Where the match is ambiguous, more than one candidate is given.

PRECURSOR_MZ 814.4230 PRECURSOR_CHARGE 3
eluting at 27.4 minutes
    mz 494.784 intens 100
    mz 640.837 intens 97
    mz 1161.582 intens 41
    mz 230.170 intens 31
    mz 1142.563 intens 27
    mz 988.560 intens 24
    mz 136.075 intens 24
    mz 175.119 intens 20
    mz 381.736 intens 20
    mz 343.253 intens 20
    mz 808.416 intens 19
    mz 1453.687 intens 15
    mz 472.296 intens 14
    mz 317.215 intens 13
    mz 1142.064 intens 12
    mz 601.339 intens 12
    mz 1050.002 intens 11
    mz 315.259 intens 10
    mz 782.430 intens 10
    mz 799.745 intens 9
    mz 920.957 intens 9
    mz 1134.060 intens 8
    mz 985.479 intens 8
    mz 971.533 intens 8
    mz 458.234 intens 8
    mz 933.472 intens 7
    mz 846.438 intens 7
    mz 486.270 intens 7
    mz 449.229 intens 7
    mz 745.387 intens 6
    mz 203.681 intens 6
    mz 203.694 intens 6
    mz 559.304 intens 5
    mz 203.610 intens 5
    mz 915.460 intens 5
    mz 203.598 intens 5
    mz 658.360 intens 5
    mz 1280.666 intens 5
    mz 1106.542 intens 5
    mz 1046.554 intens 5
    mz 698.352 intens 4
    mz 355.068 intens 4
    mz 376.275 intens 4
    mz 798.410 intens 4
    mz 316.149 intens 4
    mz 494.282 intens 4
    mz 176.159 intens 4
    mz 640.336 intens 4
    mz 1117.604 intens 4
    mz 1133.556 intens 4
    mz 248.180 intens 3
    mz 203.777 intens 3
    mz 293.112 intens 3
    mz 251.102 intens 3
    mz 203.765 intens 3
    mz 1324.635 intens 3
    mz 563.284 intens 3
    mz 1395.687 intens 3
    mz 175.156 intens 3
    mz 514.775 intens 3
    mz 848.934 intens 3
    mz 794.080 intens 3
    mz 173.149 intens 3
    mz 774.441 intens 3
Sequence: [TMT6plex]-IEEGSTSLDYEPEETK[TMT6plex]R, probability 99%
PTMs: a TMT 6/10/11-plex tag on the N-terminus and a TMT 6/10/11-plex tag on K16
Chemical formula: C99[13C]8H171N23[15N]2O39
Calculated monoisotopic mass: 2440.2375 Da
Intensity explained: 79%
Bond coverage: 14 of 16
Order not fixed by the main ion series: P12-E13, T15-K16
What each peak is: 136.075 is imm Y | 175.119 is y1 | 230.170 is whole tag | 293.112 is internal YE | 315.259 is a1 | 316.149 is internal SLD | 317.215 is y3(2+) | 343.253 is b1 | 381.736 is y4(2+) | 472.296 is b2 | 486.270 is y6-NH3(2+) | 494.784 is y6(2+) | 559.304 is y7(2+) | 601.339 is b3 | 640.837 is y8(2+) | 658.360 is b4 | 698.352 is y9(2+) | 745.387 is b5 | 798.410 is y11(2+) | 808.416 is prec-H2O(3+) | 846.438 is b6 | 848.934 is y12(2+) | 915.460 is b7-H2O | 920.957 is y14(2+) | 933.472 is b7 | 971.533 is y6-NH3 | 985.479 is y15(2+) | 988.560 is y6 | 1046.554 is b8 | 1050.002 is y16(2+) | 1117.604 is y7 | 1134.060 is b16(2+) | 1161.582 is b9 | 1280.666 is y8 | 1324.635 is b10 | 1395.687 is y9 | 1453.687 is b11

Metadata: The specimen is from Oceanidesulfovibrio marinus. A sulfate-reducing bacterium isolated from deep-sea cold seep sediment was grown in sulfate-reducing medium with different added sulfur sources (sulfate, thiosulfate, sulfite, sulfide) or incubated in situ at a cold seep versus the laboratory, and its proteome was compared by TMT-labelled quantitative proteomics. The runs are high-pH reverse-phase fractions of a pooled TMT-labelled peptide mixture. Sample conditions: run type: fraction series; strain: CS1; material: cells. For digestion, trypsin was used. Fragment spectra were generated by HCD and measured on Q Exactive Plus.